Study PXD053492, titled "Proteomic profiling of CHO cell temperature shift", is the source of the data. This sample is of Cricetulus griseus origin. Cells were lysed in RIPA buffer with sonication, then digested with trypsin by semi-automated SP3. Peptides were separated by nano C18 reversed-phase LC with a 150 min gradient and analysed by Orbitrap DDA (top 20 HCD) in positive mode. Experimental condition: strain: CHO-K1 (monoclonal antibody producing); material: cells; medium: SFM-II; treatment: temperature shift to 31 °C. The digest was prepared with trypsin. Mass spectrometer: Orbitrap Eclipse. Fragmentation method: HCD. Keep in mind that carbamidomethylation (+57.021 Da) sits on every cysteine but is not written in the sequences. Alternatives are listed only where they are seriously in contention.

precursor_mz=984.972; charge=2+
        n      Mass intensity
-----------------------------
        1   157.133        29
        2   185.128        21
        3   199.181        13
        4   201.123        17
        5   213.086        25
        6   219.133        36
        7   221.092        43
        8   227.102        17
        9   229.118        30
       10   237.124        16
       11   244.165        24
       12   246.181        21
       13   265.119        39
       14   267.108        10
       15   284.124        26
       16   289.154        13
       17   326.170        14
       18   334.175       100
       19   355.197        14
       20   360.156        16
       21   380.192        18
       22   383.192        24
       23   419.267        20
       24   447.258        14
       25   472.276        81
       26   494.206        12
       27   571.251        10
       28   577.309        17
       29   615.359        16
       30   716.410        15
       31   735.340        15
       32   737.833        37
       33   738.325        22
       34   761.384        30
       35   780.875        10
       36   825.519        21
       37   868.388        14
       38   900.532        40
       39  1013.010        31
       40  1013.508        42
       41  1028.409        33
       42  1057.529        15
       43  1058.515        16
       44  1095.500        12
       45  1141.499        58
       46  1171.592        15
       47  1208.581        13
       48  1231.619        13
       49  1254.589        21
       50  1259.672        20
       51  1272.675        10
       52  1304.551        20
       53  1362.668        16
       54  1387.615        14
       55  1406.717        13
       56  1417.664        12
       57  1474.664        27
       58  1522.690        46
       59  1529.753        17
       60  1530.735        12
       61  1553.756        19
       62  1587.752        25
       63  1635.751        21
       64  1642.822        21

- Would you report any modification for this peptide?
  None.

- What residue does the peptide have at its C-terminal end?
  Valine, written V.

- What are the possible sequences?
  YGIICMEDLIHEIYTV
Assignment confidence: firm

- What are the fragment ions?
  y2-H2O	201.12
y2	219.13
b2	221.09
b3	334.18
int IHE	380.19
a4	419.27
b4	447.26
b12^2	737.83
b6	738.33
y6	761.38
b9	1095.50
b10	1208.58
y10	1231.62
y11	1362.67
b12	1474.66
y12	1522.69
b13	1587.75
y13	1635.75